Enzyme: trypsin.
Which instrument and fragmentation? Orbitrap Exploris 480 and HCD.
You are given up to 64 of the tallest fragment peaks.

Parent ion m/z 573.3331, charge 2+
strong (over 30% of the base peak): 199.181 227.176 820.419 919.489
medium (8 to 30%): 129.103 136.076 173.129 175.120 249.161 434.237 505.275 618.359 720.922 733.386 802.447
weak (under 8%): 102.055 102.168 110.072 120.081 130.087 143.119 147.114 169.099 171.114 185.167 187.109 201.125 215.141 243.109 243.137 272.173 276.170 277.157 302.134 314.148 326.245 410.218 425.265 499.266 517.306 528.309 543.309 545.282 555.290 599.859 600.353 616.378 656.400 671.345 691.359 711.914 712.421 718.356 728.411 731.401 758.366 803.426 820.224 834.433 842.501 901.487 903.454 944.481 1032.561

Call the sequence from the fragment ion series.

The neutral mass of the precursor (m/z 573.3331, 2+) is 1144.652 Da.

The y-ion series, read from the C-terminus, with a start of 19.018 (water plus a proton):
y1 175.120: +156.102 = R
y2 276.170: +101.050 = T
y4 434.237: +158.067 = a gap (could be A + S, or G + T, in either order)
y5 505.275: +71.038 = A
y6 618.359: +113.084 = L/I
y7 733.386: +115.027 = D
y8 820.419: +87.033 = S
y9 919.489: +99.070 = V
Delta mass, final y ion to intact peptide (MH+): 226.17 = possibly L/I + L/I

b ions, from the N-terminus, starting at a proton (1.007):
b2 227.176: +226.169 = possibly L/I + L/I
b3 326.245: +99.069 = V
b5 528.309: +202.064 = a gap (could be A + M, or C + V, or D + S, in either order)
b7 712.421: +184.112 = a gap (could be A + L/I, in either order)

From these steps alone: (226.169 Da)VSDLA(158.067 Da)TR. L is written for L/I.

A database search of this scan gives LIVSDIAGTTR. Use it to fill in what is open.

The gap of 226.169 is LI, calculated 226.168.
The gap of 158.067 is GT, calculated 158.069.
Its calculated mass is 1144.645 Da, and the precursor gives 1144.652.

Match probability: 99%
Explained peaks: 919.489 (y9), 199.181 (a2), 820.419 (y8), 227.176 (b2), 505.275 (y5), 618.359 (y6), 733.386 (y7), 434.237 (y4), 175.120 (y1), 712.421 (b7), 302.134 (internal-VSD), 187.109 (internal-VS), 528.309 (b5), 326.245 (b3), 600.353 (y6-H2O), 169.099 (internal-VS-H2O), 276.170 (y2)